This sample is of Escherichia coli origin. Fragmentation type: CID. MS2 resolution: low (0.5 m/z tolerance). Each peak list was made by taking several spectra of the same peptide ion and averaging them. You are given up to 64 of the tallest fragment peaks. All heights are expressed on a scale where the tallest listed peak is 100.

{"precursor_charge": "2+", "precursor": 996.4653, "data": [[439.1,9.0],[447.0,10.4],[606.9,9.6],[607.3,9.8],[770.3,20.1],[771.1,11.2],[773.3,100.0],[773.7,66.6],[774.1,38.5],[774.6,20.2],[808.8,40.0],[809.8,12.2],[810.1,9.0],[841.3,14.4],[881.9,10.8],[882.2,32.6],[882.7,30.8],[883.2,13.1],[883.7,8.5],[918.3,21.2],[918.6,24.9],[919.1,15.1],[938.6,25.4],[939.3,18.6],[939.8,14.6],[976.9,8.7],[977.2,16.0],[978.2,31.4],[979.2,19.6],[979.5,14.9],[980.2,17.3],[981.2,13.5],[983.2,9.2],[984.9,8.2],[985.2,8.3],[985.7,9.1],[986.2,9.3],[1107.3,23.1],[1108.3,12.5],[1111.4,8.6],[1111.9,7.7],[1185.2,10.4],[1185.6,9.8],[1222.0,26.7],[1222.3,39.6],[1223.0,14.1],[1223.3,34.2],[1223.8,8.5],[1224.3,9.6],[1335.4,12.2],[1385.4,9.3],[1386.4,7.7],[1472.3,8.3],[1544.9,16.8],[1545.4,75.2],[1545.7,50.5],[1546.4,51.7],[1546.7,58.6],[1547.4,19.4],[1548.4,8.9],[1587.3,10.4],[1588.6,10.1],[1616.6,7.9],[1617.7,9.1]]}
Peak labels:
607.3	y5
841.3	y7
978.2	y8
1107.3	y9
1222.3	y10
1335.4	y11
1545.4	y13
773.3	y13²⁺
1616.6	y14
808.8	y14²⁺
882.2	y15²⁺
447.0	b4
1385.4	b12
770.3	b7 or y6
979.2	y8 M+1
1108.3	y9 M+1
1386.4	b12 M+1
1617.7	y14 M+1
Possible peptides:
* DIFAPLIDEHAYSDEEK (0.99)
Bonds covered: 9 of 16
Stretches of unproven order: D1-I2, P5-L6, A11-Y12, S13-K17